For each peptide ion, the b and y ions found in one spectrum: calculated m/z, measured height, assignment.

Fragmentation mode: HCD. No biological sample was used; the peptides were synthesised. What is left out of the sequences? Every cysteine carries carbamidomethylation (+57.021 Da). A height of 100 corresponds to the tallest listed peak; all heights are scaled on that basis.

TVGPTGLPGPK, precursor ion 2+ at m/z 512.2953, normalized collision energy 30
147.113 14 y1
201.123 38 b2
244.166 3 y2
258.145 5 b3
383.727 22 y8^2
398.240 26 y4
412.237 17 y9^2
568.345 11 y6
669.393 19 y7
766.446 10 y8
823.467 100 y9

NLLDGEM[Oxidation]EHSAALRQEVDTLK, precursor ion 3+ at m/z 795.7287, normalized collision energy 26
147.113 5 y1
228.134 36 b2
341.218 19 b3
361.245 9 y3
456.245 3 b4
665.870 4 y12^2
777.372 10 b14^2
872.438 13 y15^2
965.470 47 y17^2
1012.971 5 b18^2
1022.984 100 y18^2
1063.495 9 b19^2
1079.526 97 y19^2
1120.037 10 b20^2

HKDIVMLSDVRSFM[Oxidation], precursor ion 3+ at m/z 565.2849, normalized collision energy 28
166.053 82 y1
266.161 4 b2
297.174 7 b5^2
313.122 2 y2
362.694 21 b6^2
381.188 1 b3
385.679 1 y6^2
400.154 2 y3
419.236 17 b7^2
429.195 11 y7^2
462.752 4 b8^2
485.737 11 y8^2
494.272 8 b4
520.266 13 b9^2
551.257 3 y9^2
556.255 12 y4
569.800 1 b10^2
593.341 21 b5
647.850 5 b11^2
655.323 32 y5
691.366 7 b12^2
724.381 30 b6
764.901 8 b13^2
770.350 36 y6
837.465 9 b7
857.382 100 y7
970.466 32 y8
1039.524 2 b9
1101.507 9 y9

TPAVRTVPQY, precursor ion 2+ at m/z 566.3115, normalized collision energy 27
182.081 15 y1
199.108 11 b2
270.145 6 b3
310.140 3 y2
313.685 1 b6^2
363.219 11 b7^2
369.213 2 b4
407.193 60 y3
411.745 14 b8^2
467.261 2 y8^2
475.775 27 b9^2
506.261 1 y4
515.788 16 y9^2
525.314 3 b5
626.362 5 b6
725.430 100 b7
763.410 7 y6
822.483 1 b8
862.478 8 y7
933.515 24 y8
950.542 19 b9
1030.568 4 y9

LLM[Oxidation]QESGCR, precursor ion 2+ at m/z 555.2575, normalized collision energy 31
175.119 13 y1
227.175 34 b2
374.211 16 b3
392.171 17 y3
442.173 100 y7^2
479.203 55 y4
498.716 46 y8^2
608.246 46 y5
631.312 6 b5
736.304 85 y6
775.365 9 b7
883.340 86 y7
996.424 9 y8

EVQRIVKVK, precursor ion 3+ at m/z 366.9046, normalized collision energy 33
147.113 100 y1
187.642 1 y3^2
229.118 1 b2
237.176 2 y4^2
246.181 75 y2
371.769 32 y6^2
374.276 47 y3
435.798 55 y7^2
473.345 26 y4
476.801 4 b8^2
485.332 11 y8^2
513.278 6 b4
586.429 6 y5
853.525 1 b7